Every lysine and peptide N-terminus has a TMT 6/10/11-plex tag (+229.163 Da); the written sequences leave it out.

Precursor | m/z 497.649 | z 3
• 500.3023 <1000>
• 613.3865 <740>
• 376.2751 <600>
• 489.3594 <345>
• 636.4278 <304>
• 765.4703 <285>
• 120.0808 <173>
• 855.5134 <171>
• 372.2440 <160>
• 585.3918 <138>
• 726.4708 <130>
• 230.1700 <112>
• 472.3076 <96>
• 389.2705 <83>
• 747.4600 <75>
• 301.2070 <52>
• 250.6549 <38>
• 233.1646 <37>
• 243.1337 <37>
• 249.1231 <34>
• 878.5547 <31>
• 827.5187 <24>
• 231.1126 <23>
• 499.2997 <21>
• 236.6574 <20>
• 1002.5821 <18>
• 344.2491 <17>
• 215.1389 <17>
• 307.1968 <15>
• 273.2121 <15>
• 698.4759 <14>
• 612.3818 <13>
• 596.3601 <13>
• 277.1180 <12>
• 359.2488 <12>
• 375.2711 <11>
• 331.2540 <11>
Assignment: AAQIIEFIK
Confidence in the match: almost certain, 99%
Organism: Drosophila melanogaster; Order not fixed by the main ion series: none
Fragment annotation: y1 376.2751, y2 489.3594, y3 636.4278, y4 765.4703, y5 878.5547, b1 301.2070, b2 372.2440, b3 500.3023, b4 613.3865, b5 726.4708, b6 855.5134, b7 1002.5821, y1-NH3 359.2488, y4-H2O 747.4600, b4-NH3 596.3601, a1 273.2121, a2 344.2491, a3 472.3076, a4 585.3918, a5 698.4759, a6 827.5187, internal IE-CO 215.1389, internal IE 243.1337, internal EF-CO 249.1231, internal EF 277.1180, imm F 120.0808, whole tag 230.1700

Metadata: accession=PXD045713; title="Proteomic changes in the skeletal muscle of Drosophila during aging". Source organism: Drosophila melanogaster. Experimental condition: run type: fraction series; strain: w1118; material: thorax (skeletal muscle), male; mixed conditions: age 1 week and 8 weeks; fraction: 6. The peptides result from digestion with trypsin. MS2 spectra: HCD, acquired on Orbitrap Fusion.